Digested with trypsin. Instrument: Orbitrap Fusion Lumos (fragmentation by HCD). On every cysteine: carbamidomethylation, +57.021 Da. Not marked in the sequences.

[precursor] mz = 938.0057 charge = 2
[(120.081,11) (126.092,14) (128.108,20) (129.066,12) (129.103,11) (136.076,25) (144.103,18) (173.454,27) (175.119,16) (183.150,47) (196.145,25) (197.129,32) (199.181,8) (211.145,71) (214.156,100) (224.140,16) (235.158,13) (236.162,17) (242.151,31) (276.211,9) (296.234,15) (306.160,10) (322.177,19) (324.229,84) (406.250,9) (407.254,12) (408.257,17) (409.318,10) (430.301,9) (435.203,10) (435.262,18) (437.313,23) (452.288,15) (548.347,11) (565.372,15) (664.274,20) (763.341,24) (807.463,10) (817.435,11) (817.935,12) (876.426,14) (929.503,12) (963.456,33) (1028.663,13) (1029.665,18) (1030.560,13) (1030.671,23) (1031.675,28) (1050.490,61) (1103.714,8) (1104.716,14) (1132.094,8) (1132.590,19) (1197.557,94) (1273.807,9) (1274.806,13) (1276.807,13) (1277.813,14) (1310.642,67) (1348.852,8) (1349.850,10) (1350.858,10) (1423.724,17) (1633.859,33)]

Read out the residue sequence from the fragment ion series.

A neutral mass of 1873.997 Da follows from the precursor at m/z 938.0057 with charge 2+.

The y ions, taken from the C-terminus, build up from water plus a proton (19.018):
y1 175.119: +156.101 = R
y2 306.160: +131.041 = M
y3 435.203: +129.043 = E
y5 664.274: +229.071 = a mass that would fit D + N
y6 763.341: +99.067 = V
y7 876.426: +113.085 = L/I
y8 963.456: +87.030 = S
y9 1050.490: +87.034 = S
y10 1197.557: +147.067 = F
y11 1310.642: +113.085 = L/I
y12 1423.724: +113.082 = L/I
y14 1633.859: +210.135 = a mass that would fit L/I + P
Interval from the last y ion to the full peptide (MH+): 241.15 = a mass that would fit L/I + Q

b ladder as read from the N-terminus, with a proton (1.007) as the base:
b2 242.151: +241.144 = a mass that would fit L/I + Q
b4 452.288: +210.137 = a mass that would fit L/I + P
b5 565.372: +113.084 = L/I

The steps fix <241.144><210.137>LLFSSLV<229.071>EMR, where a mass stands for residues that they leave open. L = Leu or Ile.

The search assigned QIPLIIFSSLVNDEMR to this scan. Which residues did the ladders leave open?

Gap 241.144 -> QI (241.143)
Gap 210.137 -> PL (210.137)
Gap 229.071 -> ND (229.070)
Its calculated mass is 1873.997 Da, and the precursor gives 1873.997.

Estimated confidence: almost certain, 99%
Peak labels:
  214.156 a2
  1197.557 y10
  324.229 internal IPL
  211.145 internal IP
  1310.642 y11
  1050.490 y9
  183.150 internal IP-CO
  1633.859 y14
  963.456 y8
  242.151 b2
  763.341 y6
  437.313 internal IPLI
  664.274 y5
  322.177 b3-NH3
  435.262 b4-NH3
  1423.724 y12
  175.119 y1
  224.140 b2-H2O
  565.372 b5
  452.288 b4
  876.426 y7
  817.935 y14^2 M+1
  120.081 imm. F
  548.347 b5-NH3
  817.435 y14^2
  435.203 y3
  306.160 y2